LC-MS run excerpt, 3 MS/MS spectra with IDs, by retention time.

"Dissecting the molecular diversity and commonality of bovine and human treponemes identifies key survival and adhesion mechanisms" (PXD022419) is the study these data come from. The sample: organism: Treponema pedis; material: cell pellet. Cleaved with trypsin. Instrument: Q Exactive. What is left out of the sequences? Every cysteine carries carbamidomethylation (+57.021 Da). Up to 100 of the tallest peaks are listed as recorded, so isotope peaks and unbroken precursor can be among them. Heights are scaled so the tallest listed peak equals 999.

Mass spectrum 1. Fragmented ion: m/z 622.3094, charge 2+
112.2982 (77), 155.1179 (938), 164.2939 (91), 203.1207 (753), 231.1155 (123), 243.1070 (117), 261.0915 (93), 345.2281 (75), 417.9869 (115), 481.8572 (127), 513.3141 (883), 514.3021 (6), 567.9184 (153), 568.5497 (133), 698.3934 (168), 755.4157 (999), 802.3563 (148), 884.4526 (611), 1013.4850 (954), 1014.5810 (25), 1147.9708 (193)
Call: VMEEGGQPAVAR
Confidence in the match: fairly confident, 90%
Chemical formula: C51H86N16O18S
Explained intensity: 56%
Bond coverage: 6 of 11
Measured neutral mass: 1242.604 Da
Order not shown by the fragments: V1-M2, G6-Q7, P8-A9, V10-R12
Annotated peaks: y3 at 345.2281 | y5 at 513.3141 | y7 at 698.3934 | y8 at 755.4157 | y9 at 884.4526 | b2 at 231.1155 | a2 at 203.1207 | GGQ internal at 243.1070 | ME internal at 261.0915

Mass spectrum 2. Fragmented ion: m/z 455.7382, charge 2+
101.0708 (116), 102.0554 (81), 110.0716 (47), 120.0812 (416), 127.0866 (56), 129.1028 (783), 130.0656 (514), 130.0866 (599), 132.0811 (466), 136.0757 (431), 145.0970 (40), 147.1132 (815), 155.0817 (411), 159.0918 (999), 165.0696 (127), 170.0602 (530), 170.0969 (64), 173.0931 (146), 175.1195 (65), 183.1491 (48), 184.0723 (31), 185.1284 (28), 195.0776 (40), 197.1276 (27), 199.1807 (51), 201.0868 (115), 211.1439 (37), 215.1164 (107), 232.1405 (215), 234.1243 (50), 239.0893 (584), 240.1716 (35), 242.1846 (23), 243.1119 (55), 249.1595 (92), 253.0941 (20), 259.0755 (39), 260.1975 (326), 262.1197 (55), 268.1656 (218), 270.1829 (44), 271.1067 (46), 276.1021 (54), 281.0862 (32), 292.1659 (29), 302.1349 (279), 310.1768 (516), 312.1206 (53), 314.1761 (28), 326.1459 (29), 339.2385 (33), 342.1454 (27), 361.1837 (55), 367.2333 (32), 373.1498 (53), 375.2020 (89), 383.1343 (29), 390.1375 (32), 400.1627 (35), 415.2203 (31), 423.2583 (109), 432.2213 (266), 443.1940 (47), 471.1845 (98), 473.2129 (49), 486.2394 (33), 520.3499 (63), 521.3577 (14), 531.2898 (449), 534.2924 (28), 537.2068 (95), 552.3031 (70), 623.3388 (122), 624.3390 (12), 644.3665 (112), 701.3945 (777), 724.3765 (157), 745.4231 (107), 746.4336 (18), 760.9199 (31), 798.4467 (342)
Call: WTAEIYK
Confidence in the match: confident, 98%
Chemical formula: C44H63N9O12
Explained intensity: 38%
Bond coverage: 6 of 6
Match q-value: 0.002
Measured neutral mass: 909.462 Da
Order not shown by the fragments: none
Annotated peaks: y1 at 147.1132 | y2 at 310.1768 | y3 at 423.2583 | y4 at 552.3031 | y5 at 623.3388 | y6 at 724.3765 | y1-H2O at 129.1028 | y1-NH3 at 130.0866 | y2-H2O at 292.1659 | y4-H2O at 534.2924 | TAE internal at 302.1349 | TAEI internal at 415.2203 | imm(E) at 102.0554 | imm(Y) at 136.0757 | imm(W) at 159.0918 | y5 isotope at 624.3390
Likely co-fragmented peptide: LPGIVAEGR (2+), giving y1 at 175.1195 | b2 at 211.1439 | y2 at 232.1405 | b3 at 268.1656 | y3 at 361.1837 | y4 at 432.2213 | y5 at 531.2898 | y7 at 701.3945 | y8 at 798.4467

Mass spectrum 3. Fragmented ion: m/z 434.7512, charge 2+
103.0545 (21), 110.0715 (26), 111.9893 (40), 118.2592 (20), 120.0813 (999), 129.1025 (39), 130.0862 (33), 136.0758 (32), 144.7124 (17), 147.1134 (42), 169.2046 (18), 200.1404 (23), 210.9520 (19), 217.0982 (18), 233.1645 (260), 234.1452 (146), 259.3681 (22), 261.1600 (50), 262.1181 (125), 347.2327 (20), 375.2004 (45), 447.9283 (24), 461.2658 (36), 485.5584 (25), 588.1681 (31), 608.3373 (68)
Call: FLFNLSK
Confidence in the match: fairly confident, 90%
Chemical formula: C43H65N9O10
Explained intensity: 85%
Bond coverage: 5 of 6
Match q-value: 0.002
Measured neutral mass: 867.488 Da
Order not shown by the fragments: F1-L2
Annotated peaks: y1 at 147.1134 | y2 at 234.1452 | y3 at 347.2327 | y4 at 461.2658 | y5 at 608.3373 | b2 at 261.1600 | y1-H2O at 129.1025 | y1-NH3 at 130.0862 | a2 at 233.1645 | FN internal at 262.1181 | LFN internal at 375.2004 | imm(F) at 120.0813